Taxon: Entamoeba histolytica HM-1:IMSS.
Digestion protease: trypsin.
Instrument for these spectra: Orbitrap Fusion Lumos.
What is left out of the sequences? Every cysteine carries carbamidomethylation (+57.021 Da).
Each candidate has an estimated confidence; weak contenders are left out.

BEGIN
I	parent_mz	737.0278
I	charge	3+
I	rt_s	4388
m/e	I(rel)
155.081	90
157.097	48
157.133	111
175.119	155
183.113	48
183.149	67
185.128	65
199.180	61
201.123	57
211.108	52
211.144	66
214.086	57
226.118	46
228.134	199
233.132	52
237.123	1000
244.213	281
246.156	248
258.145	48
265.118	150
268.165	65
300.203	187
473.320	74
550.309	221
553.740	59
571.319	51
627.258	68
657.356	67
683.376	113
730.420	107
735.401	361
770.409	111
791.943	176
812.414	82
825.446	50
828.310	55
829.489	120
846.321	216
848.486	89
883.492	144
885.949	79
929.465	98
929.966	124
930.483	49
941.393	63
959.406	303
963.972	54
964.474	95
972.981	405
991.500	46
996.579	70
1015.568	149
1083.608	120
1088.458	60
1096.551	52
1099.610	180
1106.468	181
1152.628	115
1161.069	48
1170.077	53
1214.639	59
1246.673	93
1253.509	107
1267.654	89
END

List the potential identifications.
#1 TYSSFNELDHWVQEGLKR [very high, 99%]

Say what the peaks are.
- y1, 175.12
- a2, 237.12
- b2, 265.12
- y4, 473.32
- y6, 730.42
- y13²⁺, 812.41
- y7, 829.49
- y14²⁺, 885.95
- y15²⁺, 929.47
- y15²⁺ iso1, 929.97
- y16-H2O²⁺, 963.97
- y16-NH3²⁺, 964.47
- y16²⁺, 972.98
- y8, 1015.57
- y9, 1152.63
- y10, 1267.65

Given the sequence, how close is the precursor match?
That is an error of +0.7 ppm, since the calculated m/z is 737.0273.

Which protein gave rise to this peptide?
4-alpha-glucanotransferase (EHI_148560, C4LT26), residues 672 to 689.